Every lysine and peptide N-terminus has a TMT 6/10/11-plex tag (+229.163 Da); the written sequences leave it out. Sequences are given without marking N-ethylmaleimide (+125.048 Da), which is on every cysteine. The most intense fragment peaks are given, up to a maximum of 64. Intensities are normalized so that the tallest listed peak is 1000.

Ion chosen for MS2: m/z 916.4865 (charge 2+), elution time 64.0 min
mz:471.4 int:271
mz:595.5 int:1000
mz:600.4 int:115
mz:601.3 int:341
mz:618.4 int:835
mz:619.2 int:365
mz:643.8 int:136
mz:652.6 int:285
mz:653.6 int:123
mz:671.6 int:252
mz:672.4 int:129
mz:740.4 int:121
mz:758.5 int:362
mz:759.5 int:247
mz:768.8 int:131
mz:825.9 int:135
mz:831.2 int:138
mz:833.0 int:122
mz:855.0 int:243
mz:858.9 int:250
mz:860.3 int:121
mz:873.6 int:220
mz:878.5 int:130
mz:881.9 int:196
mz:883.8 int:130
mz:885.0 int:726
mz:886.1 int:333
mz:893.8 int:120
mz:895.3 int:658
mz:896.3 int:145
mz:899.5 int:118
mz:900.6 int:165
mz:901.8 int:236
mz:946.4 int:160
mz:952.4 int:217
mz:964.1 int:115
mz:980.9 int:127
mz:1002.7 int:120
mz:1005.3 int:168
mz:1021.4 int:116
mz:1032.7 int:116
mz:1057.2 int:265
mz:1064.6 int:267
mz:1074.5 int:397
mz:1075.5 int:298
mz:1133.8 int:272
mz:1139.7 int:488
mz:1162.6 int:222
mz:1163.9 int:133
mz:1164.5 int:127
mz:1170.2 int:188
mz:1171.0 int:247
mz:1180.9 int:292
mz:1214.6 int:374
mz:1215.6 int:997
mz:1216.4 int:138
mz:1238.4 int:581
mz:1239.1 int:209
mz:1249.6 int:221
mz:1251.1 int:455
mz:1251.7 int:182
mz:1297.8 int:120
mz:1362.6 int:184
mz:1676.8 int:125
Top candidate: LQISSPPFDQPMSR
How sure: 90%
Elemental formula: C78[13C]4H131N20[15N]O24S
Calculated mass: 1830.9501 Da
Intensity explained: 24%
Bonds covered: 5 of 13
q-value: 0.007
Protein match: Cyclin-dependent kinase 17 (Cdk17, Q8K0D0)
Location: 161-174
Protein's organism: Mus musculus
Order not fixed by the main ion series: L1-Q2, I3-S4, F8-D9, Q10-R14
Fragment matches: [(471.4, "b2"), (600.4, "y5-H2O"), (601.3, "y5-NH3"), (618.4, "y5"), (619.2, "y5 isotope"), (671.6, "b4"), (672.4, "b4 isotope"), (740.4, "b5-H2O"), (758.5, "b5"), (952.4, "b7"), (1074.5, "y9"), (1075.5, "y9 isotope"), (1214.6, "b9")]

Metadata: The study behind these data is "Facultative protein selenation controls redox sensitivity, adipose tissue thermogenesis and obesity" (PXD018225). Source organism: Mus musculus. Proteins were cut into peptides with trypsin. MS2 spectra: CID, acquired on LTQ Orbitrap Velos. Fragment m/z values are accurate only to about 0.5.